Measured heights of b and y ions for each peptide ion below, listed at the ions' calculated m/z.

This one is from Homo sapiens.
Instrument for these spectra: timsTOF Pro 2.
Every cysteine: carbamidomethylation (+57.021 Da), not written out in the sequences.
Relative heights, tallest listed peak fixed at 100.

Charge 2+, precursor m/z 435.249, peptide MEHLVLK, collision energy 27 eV
260.197 59 y2
261.090 36 b2
359.265 23 y3
398.149 91 b3
472.349 32 y4
511.233 100 b4
609.408 56 y5
610.302 62 b5
723.386 34 b6
738.451 40 y6

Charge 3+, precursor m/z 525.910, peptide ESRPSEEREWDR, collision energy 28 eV
290.146 7 y2
343.659 18 b6^2
373.183 14 b3
381.188 24 y5^2
445.709 100 y6^2
470.236 10 b4
476.225 37 y3
486.231 18 b8^2
510.231 20 y7^2
550.752 16 b9^2
553.747 20 y8^2
557.268 14 b5
602.273 82 y9^2
605.268 30 y4
643.792 16 b10^2
686.310 40 b6
701.305 47 b11^2
815.353 7 b7

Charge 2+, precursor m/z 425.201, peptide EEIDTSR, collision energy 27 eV
259.092 14 b2
262.151 11 y2
363.199 41 y3
478.226 100 y4
591.310 40 y5
720.352 10 y6

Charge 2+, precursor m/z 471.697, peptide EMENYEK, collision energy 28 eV
261.090 42 b2
276.155 24 y2
390.133 60 b3
439.219 99 y3
553.262 50 y4
667.239 46 b5
682.304 100 y5
813.345 10 y6

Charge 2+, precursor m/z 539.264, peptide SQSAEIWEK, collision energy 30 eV
216.098 38 b2
276.155 39 y2
462.235 49 y3
503.210 22 b5
575.319 36 y4
704.361 49 y5
775.398 70 y6
862.430 100 y7

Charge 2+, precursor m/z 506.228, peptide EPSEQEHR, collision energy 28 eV
312.178 100 y2
441.220 77 y3
569.279 40 y4
698.322 41 y5
785.354 34 y6

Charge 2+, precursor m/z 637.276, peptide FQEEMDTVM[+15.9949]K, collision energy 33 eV
276.134 12 b2
294.148 52 y2
393.217 100 y3
405.177 19 b3
494.264 22 y4
534.219 29 b4
609.291 52 y5
665.260 43 b5
740.332 40 y6
869.374 45 y7
998.417 33 y8

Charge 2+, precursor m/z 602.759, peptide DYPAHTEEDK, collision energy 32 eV
262.140 48 y2
279.098 23 b2
376.150 34 b3
520.225 18 y4
621.273 79 y5
758.332 95 y6
829.369 100 y7
926.421 82 y8
943.379 16 b8

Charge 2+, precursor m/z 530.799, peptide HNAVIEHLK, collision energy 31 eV
260.197 37 y2
397.256 63 y3
422.215 47 b4
526.298 87 y4
535.299 17 b5
639.382 60 y5
664.341 97 b6
738.451 100 y6
801.400 63 b7
923.531 38 y8

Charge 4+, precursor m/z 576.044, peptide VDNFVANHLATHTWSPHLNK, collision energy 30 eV
261.156 92 y2
329.146 69 b3
374.240 67 y3
476.214 29 b4
511.299 24 y4
560.288 42 y9^2
575.282 29 b5
608.352 100 y5
610.812 54 y10^2
646.320 41 b6
646.331 64 y11^2
660.328 25 b12^2
695.383 30 y6
760.362 67 b7
771.402 54 y13^2
828.424 58 y14^2
863.942 58 y15^2
881.463 43 y7
897.421 65 b8
913.476 43 y16^2
982.510 13 y8